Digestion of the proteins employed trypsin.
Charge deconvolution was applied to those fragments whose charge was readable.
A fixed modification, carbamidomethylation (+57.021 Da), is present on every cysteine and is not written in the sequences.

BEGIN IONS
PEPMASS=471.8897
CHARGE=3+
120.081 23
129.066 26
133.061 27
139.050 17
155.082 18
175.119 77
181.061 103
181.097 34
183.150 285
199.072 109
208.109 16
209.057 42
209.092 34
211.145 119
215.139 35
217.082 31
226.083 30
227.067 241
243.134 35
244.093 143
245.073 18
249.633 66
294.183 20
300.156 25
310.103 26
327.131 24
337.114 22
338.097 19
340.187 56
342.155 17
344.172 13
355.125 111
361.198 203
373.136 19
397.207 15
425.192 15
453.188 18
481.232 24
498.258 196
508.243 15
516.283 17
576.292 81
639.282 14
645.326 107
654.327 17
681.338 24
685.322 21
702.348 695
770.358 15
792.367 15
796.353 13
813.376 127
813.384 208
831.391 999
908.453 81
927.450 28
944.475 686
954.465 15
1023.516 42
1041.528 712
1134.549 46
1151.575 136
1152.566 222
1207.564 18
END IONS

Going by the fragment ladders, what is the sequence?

With m/z 471.8897 and charge 3+, the precursor has a neutral mass of 1412.647 Da.

y-ion ladder, read starting at the C-terminus, from H2O plus a proton (19.018):
y1 175.119: +156.101 = R
y2 361.198: +186.079 = W
y3 498.258: +137.060 = H
y4 645.326: +147.068 = F
y5 702.348: +57.022 = G
y6 831.391: +129.043 = E
y7 944.475: +113.084 = L/I
y8 1041.528: +97.053 = P
The gap from the last y ion to the whole peptide (MH+) is 372.13, which corresponds to residues not identified by this step

Putting the steps together: (372.13 Da)PLEGFHWR. This is not a full sequence. L stands for leucine or isoleucine, which have the same mass.

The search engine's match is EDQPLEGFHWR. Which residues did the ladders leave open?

The gap of 372.13 is EDQ, calculated 372.128.
Its calculated mass is 1412.647 Da, and the precursor gives 1412.647.

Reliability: 99%
Annotated peaks: y1 175.119 | y2 361.198 | y3 498.258 | y3^2 249.633 | y4 645.326 | y5 702.348 | y6 831.391 | y7 944.475 | y8 1041.528 | b3 373.136 | y2-NH3 344.172 | y3-NH3 481.232 | y5-NH3 685.322 | y6-H2O 813.376 | y7-NH3 927.450 | y8-H2O 1023.516 | y9-H2O 1151.575 | y9-NH3 1152.566 | y9-H2O^2 576.292 | b2-H2O 227.067 | b3-H2O 355.125 | a2 217.082 | int. PL-CO 183.150 | int. PL 211.145 | int. LE-CO 215.139 | int. LE 243.134 | int. DQ 244.093 | int. LEG 300.156 | int. PLE 340.187 | int. GFH 342.155 | int. PLEG 397.207 | int. PLEGFH 681.338 | Imm-F 120.081